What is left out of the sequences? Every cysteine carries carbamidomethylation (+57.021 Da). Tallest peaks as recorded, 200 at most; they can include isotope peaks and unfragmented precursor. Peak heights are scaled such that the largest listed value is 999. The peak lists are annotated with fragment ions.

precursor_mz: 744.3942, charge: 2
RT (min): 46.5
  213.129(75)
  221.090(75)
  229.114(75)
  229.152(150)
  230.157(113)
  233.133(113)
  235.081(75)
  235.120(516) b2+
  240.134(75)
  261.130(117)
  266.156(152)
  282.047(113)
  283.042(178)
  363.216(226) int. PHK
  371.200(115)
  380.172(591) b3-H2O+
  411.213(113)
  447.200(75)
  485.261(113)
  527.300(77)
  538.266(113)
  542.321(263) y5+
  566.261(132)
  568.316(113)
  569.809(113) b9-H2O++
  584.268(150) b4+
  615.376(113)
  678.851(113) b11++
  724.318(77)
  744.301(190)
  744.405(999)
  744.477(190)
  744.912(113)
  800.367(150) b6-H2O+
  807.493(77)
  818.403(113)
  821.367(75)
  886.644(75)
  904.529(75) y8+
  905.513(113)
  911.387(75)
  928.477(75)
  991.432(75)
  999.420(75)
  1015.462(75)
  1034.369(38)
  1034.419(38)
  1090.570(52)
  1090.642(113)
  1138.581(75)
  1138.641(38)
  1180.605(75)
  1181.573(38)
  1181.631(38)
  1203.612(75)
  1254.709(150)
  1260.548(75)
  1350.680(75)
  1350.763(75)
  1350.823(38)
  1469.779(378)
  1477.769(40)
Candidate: HPYWPHKPIAEL (0.90)
Chemical formula: C73H102N18O16; Calculated mass: 1486.7721 Da; Matched intensity: 27%; Backbone bonds with an ion: 4 of 11; Neutral mass: 1486.774 Da

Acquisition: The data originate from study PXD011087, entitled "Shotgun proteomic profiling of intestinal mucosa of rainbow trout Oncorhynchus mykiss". Taxon: Oncorhynchus mykiss. Experimental condition: material: posterior intestinal mucosa; treatment: Yersinia ruckeri biotype 2 (A7959-11) bath exposure; time: 3 days post exposure; extract: FASP tryptic digest. The digesting enzyme was trypsin. The peptides were measured on TripleTOF 5600.